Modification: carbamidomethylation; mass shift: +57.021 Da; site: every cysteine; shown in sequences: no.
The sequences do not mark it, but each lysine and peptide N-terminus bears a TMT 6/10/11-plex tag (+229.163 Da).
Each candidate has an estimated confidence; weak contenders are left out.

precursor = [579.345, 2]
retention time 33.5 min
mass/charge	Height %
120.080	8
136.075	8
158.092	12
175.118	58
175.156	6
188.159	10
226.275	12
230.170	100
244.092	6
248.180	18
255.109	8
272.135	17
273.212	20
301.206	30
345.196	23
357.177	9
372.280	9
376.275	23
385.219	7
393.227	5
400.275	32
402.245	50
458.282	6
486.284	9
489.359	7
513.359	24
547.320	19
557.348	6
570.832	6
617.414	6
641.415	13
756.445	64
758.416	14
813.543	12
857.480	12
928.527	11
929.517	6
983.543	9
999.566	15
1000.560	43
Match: AVLQDINR, firm, 99%
Modifications: only the fixed ones
Molecular formula: C47[13C]4H89N14[15N]O15
Explained intensity: 64%
Cleavages seen: 6 of 7
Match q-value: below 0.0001
Protein: Chromodomain-helicase-DNA-binding protein 6 (CHD6, Q8TD26)
Taxon: Homo sapiens
Measured neutral mass: 1156.675 Da
Matched peaks: {"y1": 175.118, "y3": 402.245, "y6": 758.416, "y7": 857.480, "b1": 301.206, "b2": 400.275, "b3": 513.359, "b4": 641.415, "b5": 756.445, "y1-NH3": 158.092, "y2-NH3": 272.135, "y3-NH3": 385.219, "a1": 273.212, "a2": 372.280, "parent-NH3++": 570.832, "QD internal": 244.092, "LQD internal": 357.177, "cleaved tag": 230.170}

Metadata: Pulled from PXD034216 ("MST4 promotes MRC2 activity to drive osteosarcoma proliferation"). Source organism: Homo sapiens. Experimental condition: strain: SaOS-2; material: osteosarcoma cells; tmt mix: MST4 overexpression and empty vector control, three replicates each. Proteins were cut into peptides with trypsin. Instrument used: Orbitrap Fusion. Fragmentation used: HCD.